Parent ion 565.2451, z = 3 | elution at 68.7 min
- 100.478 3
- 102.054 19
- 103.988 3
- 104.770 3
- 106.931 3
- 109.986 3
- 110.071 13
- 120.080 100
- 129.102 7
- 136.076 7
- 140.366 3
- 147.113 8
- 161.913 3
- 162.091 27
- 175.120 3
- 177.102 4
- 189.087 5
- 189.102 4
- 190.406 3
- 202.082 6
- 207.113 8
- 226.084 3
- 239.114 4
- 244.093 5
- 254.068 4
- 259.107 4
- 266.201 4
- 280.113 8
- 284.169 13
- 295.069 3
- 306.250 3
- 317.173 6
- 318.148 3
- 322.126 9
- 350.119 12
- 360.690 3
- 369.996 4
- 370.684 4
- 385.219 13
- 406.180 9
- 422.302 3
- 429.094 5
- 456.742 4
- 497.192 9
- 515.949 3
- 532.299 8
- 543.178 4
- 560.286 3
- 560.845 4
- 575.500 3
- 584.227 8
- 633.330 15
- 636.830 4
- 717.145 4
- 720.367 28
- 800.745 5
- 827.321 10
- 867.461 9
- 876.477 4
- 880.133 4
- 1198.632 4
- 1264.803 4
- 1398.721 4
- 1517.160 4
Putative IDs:
1. [Acetyl]-FC[Carbamidomethyl]FSNEFSTFTHK: very high, 99%
Mods: acetylation on the N-terminus and carbamidomethylation on C2
Elemental formula: C78H104N18O23S
Theoretical neutral mass: 1692.7242 Da
Matched intensity: 63%
Bonds covered: 8 of 12
Protein: Transmembrane emp24 domain-containing protein 7 (TMED7, Q9Y3B3)
Taxon: Homo sapiens
Measured neutral mass: 1692.713 Da
Marked peaks: 147.113: y1 | 284.169: y2 | 385.219: y3 | 633.330: y5 | 317.173: y5^2 | 720.367: y6 | 360.690: y6^2 | 350.119: b2 | 497.192: b3 | 584.227: b4 | 129.102: y1-H2O | 162.091: a1 | 322.126: a2 | 189.087: ST internal | 202.082: SN internal | 226.084: NE-H2O internal | 239.114: TH internal | 244.093: NE internal | 102.054: imm. E | 110.071: imm. H | 120.080: imm. F

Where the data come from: This sample is of Homo sapiens origin. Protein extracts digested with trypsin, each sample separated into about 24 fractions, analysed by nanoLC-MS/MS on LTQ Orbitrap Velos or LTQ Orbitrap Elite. The protease here was trypsin. The fragments were produced by HCD.